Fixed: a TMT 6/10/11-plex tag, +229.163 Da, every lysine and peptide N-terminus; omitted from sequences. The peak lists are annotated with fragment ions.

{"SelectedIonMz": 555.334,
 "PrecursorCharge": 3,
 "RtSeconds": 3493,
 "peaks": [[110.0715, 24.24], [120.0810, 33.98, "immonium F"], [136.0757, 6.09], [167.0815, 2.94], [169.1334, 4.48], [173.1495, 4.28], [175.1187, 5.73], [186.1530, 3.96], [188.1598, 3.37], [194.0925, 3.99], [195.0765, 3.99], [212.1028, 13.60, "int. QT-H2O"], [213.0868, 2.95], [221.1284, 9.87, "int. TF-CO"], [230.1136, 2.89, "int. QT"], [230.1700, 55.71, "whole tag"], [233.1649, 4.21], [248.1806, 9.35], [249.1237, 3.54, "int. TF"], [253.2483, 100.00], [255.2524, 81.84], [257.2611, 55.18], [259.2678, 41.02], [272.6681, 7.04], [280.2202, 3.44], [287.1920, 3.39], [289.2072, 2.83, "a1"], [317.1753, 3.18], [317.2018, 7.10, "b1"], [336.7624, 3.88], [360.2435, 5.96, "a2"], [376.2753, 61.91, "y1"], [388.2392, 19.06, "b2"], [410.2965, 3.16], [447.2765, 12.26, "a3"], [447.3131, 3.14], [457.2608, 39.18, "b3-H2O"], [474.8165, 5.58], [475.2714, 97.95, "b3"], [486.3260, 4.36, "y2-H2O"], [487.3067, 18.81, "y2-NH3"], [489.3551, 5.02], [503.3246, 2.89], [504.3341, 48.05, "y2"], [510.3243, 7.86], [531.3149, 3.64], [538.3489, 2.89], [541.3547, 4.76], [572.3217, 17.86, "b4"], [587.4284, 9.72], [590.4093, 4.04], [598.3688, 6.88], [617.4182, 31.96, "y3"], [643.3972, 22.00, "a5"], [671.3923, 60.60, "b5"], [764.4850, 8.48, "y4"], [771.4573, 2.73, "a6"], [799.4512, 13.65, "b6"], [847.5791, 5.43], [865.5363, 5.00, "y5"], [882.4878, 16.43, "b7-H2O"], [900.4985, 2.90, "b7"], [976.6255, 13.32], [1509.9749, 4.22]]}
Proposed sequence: SASPVQTFLQK
P(correct): 0.99
Not ruled out: none found
Share of listed intensity explained: 57% | Measured neutral mass: 1662.980 Da | Order taken from the database: none

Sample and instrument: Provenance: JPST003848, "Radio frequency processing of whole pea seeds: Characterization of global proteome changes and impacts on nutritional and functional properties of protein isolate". The biological material was derived from Lathyrus oleraceus subsp. oleraceus. Sample conditions: material: seed protein isolate. Cleavage enzyme: trypsin. Data were collected on Q Exactive.